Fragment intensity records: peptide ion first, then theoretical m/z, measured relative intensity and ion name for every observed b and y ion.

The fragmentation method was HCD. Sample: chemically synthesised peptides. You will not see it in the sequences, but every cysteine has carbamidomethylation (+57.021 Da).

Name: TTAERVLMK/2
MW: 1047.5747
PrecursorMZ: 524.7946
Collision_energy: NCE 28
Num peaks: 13
147.113 78 y(1)+
203.103 21 b(2)+
278.153 39 y(2)+
391.237 7 y(3)+
423.747 15 y(7)++
474.271 19 y(8)++
646.407 9 y(5)+
658.352 12 b(6)+
771.436 66 b(7)+
775.449 15 y(6)+
846.487 81 y(7)+
902.476 100 b(8)+
947.534 8 y(8)+

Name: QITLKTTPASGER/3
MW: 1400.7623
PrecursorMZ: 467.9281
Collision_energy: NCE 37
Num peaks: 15
175.119 24 y(1)+
224.611 1 y(4)++
242.150 3 b(2)+
304.162 1 y(2)+
308.656 26 y(6)++
361.183 12 y(3)+
448.215 63 y(4)+
473.751 3 y(9)++
519.252 59 y(5)+
580.817 1 y(11)++
616.305 100 y(6)+
717.353 13 y(7)+
818.400 26 y(8)+
946.495 8 y(9)+
1059.579 1 y(10)+

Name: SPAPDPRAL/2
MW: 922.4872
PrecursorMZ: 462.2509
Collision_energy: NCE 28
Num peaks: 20
132.102 2 y(1)+
185.092 31 b(2)+
203.139 1 y(2)+
256.129 27 b(3)+
286.164 1 y(5)++
334.690 22 y(6)++
353.182 1 b(4)+
359.240 1 y(3)+
361.185 1 b(7)++
370.208 6 y(7)++
396.704 1 b(8)++
418.735 9 y(8)++
456.293 100 y(4)+
468.209 8 b(5)+
571.320 3 y(5)+
668.373 41 y(6)+
721.363 2 b(7)+
739.410 19 y(7)+
792.400 2 b(8)+
836.462 1 y(8)+

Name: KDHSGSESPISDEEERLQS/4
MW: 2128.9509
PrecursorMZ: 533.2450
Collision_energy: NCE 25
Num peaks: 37
106.050 36 y(1)+
234.108 9 y(2)+
244.129 1 b(2)+
309.139 6 b(9)+++
346.833 4 b(10)+++
347.193 2 y(3)+
371.162 4 b(7)++
375.844 10 b(11)+++
381.188 5 b(3)+
381.193 5 y(6)++
414.678 60 b(8)++
445.714 3 y(7)++
457.200 4 b(13)+++
463.204 94 b(9)++
503.228 1 y(8)++
503.294 13 y(4)+
519.746 100 b(10)++
525.242 2 b(5)+
546.744 4 y(9)++
563.262 43 b(11)++
595.263 51 b(16)+++
612.274 9 b(6)+
620.776 78 b(12)++
632.336 36 y(5)+
632.957 29 b(17)+++
675.643 22 b(18)+++
685.297 48 b(13)++
741.316 6 b(7)+
749.818 10 b(14)++
761.379 32 y(6)+
828.348 17 b(8)+
890.421 6 y(7)+
892.390 9 b(16)++
948.932 8 b(17)++
1005.448 6 y(8)+
1038.485 4 b(10)+
1092.480 8 y(9)+

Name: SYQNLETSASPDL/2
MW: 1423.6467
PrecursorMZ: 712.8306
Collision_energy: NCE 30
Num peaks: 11
132.102 8 y(1)+
247.129 8 y(2)+
251.103 5 b(2)+
344.182 100 y(3)+
379.161 7 b(3)+
431.214 22 y(4)+
493.204 7 b(4)+
606.288 10 b(5)+
690.330 7 y(7)+
735.331 3 b(6)+
819.373 5 y(8)+

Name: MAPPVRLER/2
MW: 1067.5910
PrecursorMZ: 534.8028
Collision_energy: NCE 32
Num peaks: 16
175.119 31 y(1)+
203.085 8 b(2)+
287.177 1 y(4)++
300.138 2 b(3)+
304.162 1 y(2)+
385.238 3 y(6)++
417.246 2 y(3)+
433.764 100 y(7)++
469.283 13 y(8)++
573.347 1 y(4)+
652.360 1 b(6)+
765.444 1 b(7)+
769.468 6 y(6)+
866.521 10 y(7)+
894.487 11 b(8)+
937.558 1 y(8)+

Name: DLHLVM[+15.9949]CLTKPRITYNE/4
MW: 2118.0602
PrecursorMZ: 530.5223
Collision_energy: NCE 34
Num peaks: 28
148.060 100 y(1)+
229.118 36 b(2)+
240.134 5 b(4)++
262.103 3 y(2)+
289.668 2 b(5)++
363.186 11 b(6)++
366.177 54 b(3)+
398.203 2 y(6)++
412.231 1 y(10)+++
443.202 8 b(7)++
479.261 33 b(4)+
494.264 8 b(12)+++
499.744 3 b(8)++
510.777 1 y(8)++
531.958 3 b(13)+++
550.267 4 b(9)++
561.301 11 y(9)++
565.641 22 b(14)+++
578.330 31 b(5)+
617.843 19 y(10)++
619.995 17 b(15)+++
658.010 40 b(16)+++
697.858 5 y(11)++
725.365 11 b(6)+
847.958 6 b(14)++
885.396 6 b(7)+
929.489 5 b(15)++
998.480 2 b(8)+

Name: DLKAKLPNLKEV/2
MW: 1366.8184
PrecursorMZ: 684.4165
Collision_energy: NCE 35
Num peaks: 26
118.086 8 y(1)+
229.118 100 b(2)+
247.129 8 y(2)+
357.213 29 b(3)+
375.224 77 y(3)+
383.745 5 b(7)++
428.250 92 b(4)+
440.766 16 b(8)++
488.308 20 y(4)+
497.308 10 b(9)++
556.345 30 b(5)+
561.356 34 b(10)++
570.361 29 y(10)++
602.351 4 y(5)+
625.877 37 b(11)++
626.903 11 y(11)++
669.429 69 b(6)+
699.404 87 y(6)+
766.482 23 b(7)+
812.488 23 y(7)+
880.525 23 b(8)+
940.583 28 y(8)+
993.609 49 b(9)+
1011.620 53 y(9)+
1121.704 5 b(10)+
1139.715 13 y(10)+

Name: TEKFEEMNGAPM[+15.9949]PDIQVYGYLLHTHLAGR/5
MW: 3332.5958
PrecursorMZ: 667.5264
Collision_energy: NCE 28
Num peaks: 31
175.119 40 y(1)+
231.098 14 b(2)+
232.140 5 y(2)+
303.178 14 y(3)+
396.217 6 y(7)++
452.759 6 y(8)++
467.586 9 y(12)+++
505.218 7 b(8)++
509.301 10 y(9)++
533.729 17 b(9)++
553.320 28 y(5)+
569.248 9 b(10)++
590.833 17 y(10)++
619.344 74 y(11)++
635.304 11 b(5)+
651.683 11 y(17)+++
654.368 34 y(6)+
700.875 100 y(12)++
733.046 33 y(19)+++
750.410 52 y(13)++
764.346 23 b(6)+
791.427 51 y(7)+
814.439 30 y(14)++
870.981 13 y(15)++
900.440 10 y(24)+++
904.511 19 y(8)+
977.021 46 y(17)++
1066.451 10 b(9)+
1137.488 10 b(10)+
1237.680 9 y(11)+
1400.743 8 y(12)+

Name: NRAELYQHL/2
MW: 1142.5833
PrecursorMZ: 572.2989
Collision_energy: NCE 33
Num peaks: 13
269.161 43 y(2)+
271.151 4 b(2)+
292.661 2 b(5)++
374.193 2 b(6)++
397.219 2 y(3)+
471.231 10 b(4)+
506.752 14 b(8)++
560.283 3 y(4)+
584.315 25 b(5)+
747.378 34 b(6)+
873.446 3 y(7)+
875.437 100 b(7)+
1012.496 2 b(8)+

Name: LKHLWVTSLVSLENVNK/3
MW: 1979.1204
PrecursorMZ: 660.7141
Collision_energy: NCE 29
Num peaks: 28
131.081 2 y(2)++
147.113 12 y(1)+
242.186 3 b(2)+
261.156 14 y(2)+
358.701 3 y(6)++
360.224 5 y(3)+
402.217 2 y(7)++
439.766 8 b(7)++
451.751 4 y(8)++
474.267 21 y(4)+
483.282 11 b(8)++
492.329 4 b(4)+
539.824 27 b(9)++
603.310 30 y(5)+
632.874 4 b(11)++
678.409 6 b(5)+
716.394 22 y(6)+
777.477 8 b(6)+
803.426 100 y(7)+
860.493 4 b(15)++
878.525 5 b(7)+
902.494 40 y(8)+
965.557 9 b(8)+
1015.578 5 y(9)+
1078.641 16 b(9)+
1102.610 5 y(10)+
1177.709 4 b(10)+
1203.658 2 y(11)+

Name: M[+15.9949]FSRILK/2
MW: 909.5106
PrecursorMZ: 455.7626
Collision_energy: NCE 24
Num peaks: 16
147.113 74 y(1)+
260.197 19 y(2)+
269.626 7 b(4)++
295.111 12 b(2)+
308.711 1 y(5)++
326.168 31 b(5)++
373.281 4 y(3)+
382.143 2 b(3)+
382.245 4 y(6)++
382.710 12 b(6)++
529.382 6 y(4)+
538.244 14 b(4)+
616.414 61 y(5)+
651.328 46 b(5)+
763.482 23 y(6)+
764.412 100 b(6)+

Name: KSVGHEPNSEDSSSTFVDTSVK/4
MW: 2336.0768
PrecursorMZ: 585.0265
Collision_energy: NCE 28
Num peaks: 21
147.113 8 y(1)+
216.134 10 b(2)+
324.682 9 y(6)++
398.216 19 y(7)++
423.190 3 b(12)+++
434.261 18 y(4)+
448.740 8 y(8)++
468.730 5 b(9)++
533.252 6 b(10)++
549.288 77 y(5)+
579.288 13 y(11)++
590.765 19 b(11)++
634.281 31 b(12)++
648.356 100 y(6)+
677.797 32 b(13)++
721.313 15 b(14)++
744.839 6 y(14)++
771.837 23 b(15)++
795.425 59 y(7)+
845.371 14 b(16)++
896.472 12 y(8)+

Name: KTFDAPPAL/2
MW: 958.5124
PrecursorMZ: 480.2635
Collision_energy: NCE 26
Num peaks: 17
132.102 63 y(1)+
203.139 2 y(2)+
230.150 2 b(2)+
282.145 3 b(5)++
300.192 23 y(3)+
330.671 63 b(6)++
377.218 2 b(3)+
379.198 17 b(7)++
397.245 50 y(4)+
414.716 4 b(8)++
468.282 2 y(5)+
492.245 6 b(4)+
563.282 99 b(5)+
660.335 66 b(6)+
730.377 1 y(7)+
757.388 4 b(7)+
828.425 100 b(8)+